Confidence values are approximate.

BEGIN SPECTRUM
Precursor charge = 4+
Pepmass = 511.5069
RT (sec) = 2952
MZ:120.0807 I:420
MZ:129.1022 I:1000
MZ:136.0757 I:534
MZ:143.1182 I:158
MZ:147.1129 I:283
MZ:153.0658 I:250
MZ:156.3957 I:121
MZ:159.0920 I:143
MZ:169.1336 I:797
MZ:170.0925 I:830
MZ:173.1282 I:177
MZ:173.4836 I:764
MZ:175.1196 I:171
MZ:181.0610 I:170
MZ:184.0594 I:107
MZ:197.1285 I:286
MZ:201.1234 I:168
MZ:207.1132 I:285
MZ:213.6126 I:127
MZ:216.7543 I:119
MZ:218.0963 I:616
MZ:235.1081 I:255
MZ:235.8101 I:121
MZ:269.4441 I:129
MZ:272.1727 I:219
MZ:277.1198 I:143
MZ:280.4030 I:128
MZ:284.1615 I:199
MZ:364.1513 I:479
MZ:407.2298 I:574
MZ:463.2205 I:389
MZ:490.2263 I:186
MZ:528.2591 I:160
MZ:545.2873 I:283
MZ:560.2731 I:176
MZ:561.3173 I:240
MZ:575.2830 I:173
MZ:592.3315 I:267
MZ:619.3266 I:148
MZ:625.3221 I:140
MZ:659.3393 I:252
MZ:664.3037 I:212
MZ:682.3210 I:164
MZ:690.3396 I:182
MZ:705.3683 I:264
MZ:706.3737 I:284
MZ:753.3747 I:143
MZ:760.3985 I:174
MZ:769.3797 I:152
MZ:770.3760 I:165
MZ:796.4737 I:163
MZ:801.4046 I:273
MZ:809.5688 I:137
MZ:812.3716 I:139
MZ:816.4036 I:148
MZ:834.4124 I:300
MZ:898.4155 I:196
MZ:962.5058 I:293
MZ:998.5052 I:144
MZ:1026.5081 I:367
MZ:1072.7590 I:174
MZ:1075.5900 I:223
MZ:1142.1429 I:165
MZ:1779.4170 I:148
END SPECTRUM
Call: NMPVSFEVIKESGPPHM(ox)K [0.90]
Molecular formula: C90H143N23O27S2
Precursor mass error: +1.0 ppm
Explained intensity: 31%
Cleavages seen: 8 of 17
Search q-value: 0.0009
Organism: Homo sapiens
Residues whose order the peaks leave open: N1-V4, S5-I9, P15-M17
Matched peaks:
- 120.08: immonium F
- 129.10: y1-18
- 147.11: y1
- 218.10: a2
- 277.12: y2-17
- 528.26: y4
- 561.32: y5-64
- 625.32: y5
- 682.32: y6
- 705.37: y7-64
- 769.38: y7
- 801.40: y14^2
- 834.41: y8-64
- 898.42: y8
- 962.51: y9-64
- 1026.51: y9
- 1075.59: y10-64

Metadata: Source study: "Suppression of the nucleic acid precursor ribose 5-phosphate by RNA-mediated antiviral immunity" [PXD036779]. Taxonomy: Homo sapiens. For digestion, trypsin was used. Instrument: Orbitrap Fusion.